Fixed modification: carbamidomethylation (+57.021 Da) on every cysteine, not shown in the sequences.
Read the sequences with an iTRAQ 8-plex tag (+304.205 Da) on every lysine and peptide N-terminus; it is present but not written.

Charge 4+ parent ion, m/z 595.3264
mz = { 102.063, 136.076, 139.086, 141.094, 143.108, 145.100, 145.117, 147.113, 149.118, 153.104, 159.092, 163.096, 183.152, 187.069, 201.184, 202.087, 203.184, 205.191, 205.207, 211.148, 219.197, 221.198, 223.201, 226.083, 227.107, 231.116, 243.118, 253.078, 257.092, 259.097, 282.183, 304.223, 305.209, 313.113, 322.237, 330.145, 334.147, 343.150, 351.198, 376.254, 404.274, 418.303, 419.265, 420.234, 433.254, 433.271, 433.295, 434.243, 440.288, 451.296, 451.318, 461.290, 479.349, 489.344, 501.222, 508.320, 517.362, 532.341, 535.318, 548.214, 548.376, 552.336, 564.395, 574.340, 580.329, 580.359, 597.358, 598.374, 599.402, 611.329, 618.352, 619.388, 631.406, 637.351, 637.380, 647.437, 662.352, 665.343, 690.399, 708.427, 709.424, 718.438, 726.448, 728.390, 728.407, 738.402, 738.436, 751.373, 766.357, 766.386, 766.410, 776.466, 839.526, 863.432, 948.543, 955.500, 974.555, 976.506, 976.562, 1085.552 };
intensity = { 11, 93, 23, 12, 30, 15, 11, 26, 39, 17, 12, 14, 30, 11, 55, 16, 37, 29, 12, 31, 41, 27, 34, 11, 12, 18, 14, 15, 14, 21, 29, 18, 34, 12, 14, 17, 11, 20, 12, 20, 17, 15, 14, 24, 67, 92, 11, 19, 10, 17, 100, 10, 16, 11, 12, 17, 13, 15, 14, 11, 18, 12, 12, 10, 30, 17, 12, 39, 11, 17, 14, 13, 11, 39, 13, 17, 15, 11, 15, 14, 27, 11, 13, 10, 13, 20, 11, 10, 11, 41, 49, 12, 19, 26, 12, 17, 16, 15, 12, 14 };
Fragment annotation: 136.08 [imm Y], 282.18 [PLA internal], 433.27 [b1], 451.32 [y1], 552.34 [a2], 580.33 [b2], 637.35 [b3], 709.42 [y3-NH3], 726.45 [y3], 766.41 [b4], 839.53 [y4]
Proposed peptide: QFGEPLASNQYLQFK, secure, 99%
PTMs: only the fixed ones | Elemental formula: C96[13C]14H168N26[15N]2O30 | Error: -5.3 ppm | Share of listed intensity explained: 24% | Cleavages seen: 7 of 14 | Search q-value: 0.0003 | Organism: Felis catus | Neutral mass: 2377.276 Da | Residues whose order the peaks leave open: P5-Y11, Q13-F14

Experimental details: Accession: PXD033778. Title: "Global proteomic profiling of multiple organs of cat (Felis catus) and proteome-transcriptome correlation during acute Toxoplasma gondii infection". Origin (species): Felis catus. Tissue lysed in urea/thiourea, trypsin digestion, 8-plex iTRAQ labelling, SCX into 20 fractions, nanoLC on C18, TripleTOF 5600 data-dependent acquisition. Sample details: time: 7 days post-infection. enzyme=trypsin. Mass spectrometer used: TripleTOF 5600.